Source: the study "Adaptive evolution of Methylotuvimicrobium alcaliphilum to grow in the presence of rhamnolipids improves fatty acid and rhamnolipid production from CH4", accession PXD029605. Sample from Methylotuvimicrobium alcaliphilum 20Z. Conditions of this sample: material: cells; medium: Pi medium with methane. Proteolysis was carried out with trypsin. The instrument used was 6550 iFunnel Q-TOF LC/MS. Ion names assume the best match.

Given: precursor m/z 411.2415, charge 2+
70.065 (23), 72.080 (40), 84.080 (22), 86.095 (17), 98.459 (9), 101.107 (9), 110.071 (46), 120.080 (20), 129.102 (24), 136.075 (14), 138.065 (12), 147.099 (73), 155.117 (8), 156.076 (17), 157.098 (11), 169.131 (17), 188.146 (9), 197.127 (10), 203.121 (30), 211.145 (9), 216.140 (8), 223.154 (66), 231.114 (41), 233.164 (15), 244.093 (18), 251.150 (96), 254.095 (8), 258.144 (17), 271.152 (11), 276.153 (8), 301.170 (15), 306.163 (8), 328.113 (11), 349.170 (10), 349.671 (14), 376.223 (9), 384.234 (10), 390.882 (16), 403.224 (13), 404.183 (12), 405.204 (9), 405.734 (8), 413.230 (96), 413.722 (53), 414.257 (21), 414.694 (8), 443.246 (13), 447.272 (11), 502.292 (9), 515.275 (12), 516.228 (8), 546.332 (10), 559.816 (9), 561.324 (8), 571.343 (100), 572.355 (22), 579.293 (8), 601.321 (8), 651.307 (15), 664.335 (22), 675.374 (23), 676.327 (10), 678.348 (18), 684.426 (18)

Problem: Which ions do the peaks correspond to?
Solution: {"276.153": "y2", "571.343": "y5", "684.426": "y6", "251.150": "b2", "447.272": "b4", "546.332": "b5", "675.374": "b6", "129.102": "y1-18", "258.144": "y2-18", "223.154": "a2", "70.065": "P immonium", "72.080": "V immonium", "84.080": "K-17 immonium", "86.095": "L/I immonium", "101.107": "K immonium", "110.071": "H immonium"}

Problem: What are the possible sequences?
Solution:
- HLPVVEK [highly likely]

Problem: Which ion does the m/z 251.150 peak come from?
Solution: The signal at m/z 251.150 is annotated b2: the first 2 residues (HL), charge 1+.

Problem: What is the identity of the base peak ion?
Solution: The peak at m/z 571.343 comes from y5, that is, the last 5 residues (PVVEK), charge 1+.